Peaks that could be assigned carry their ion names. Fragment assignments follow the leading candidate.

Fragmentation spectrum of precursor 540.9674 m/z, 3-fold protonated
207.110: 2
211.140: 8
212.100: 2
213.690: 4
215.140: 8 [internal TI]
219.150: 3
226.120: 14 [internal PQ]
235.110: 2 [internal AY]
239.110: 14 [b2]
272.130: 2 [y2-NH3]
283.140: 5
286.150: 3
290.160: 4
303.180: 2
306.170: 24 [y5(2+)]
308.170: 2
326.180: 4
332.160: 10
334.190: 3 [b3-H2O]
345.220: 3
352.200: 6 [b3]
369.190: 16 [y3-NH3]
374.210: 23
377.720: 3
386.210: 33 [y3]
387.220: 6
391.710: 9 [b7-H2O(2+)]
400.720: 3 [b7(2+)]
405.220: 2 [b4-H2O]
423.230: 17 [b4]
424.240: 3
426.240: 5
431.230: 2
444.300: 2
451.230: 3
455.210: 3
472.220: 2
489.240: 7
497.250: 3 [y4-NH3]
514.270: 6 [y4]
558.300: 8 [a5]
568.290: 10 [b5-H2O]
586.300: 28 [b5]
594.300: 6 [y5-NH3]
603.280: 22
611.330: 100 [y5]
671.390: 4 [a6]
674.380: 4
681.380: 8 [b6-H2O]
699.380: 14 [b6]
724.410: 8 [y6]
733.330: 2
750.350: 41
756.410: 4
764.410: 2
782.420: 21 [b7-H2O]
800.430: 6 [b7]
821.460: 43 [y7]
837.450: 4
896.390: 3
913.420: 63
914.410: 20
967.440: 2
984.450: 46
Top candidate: HTIAYLTPLPQPNR, confident
Modified residues: none
Precursor mass error: +1.2 ppm
Matched intensity: 56%
Backbone bonds with an ion: 10 of 13
Taxon: Rattus norvegicus
Observed mass: 1619.880 Da
Stretches of unproven order: H1-T2, P12-R14

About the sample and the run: The sample was taken from Rattus norvegicus. The peptides result from digestion with trypsin. The mass spectrometer used for acquisition was Q Exactive HF-X.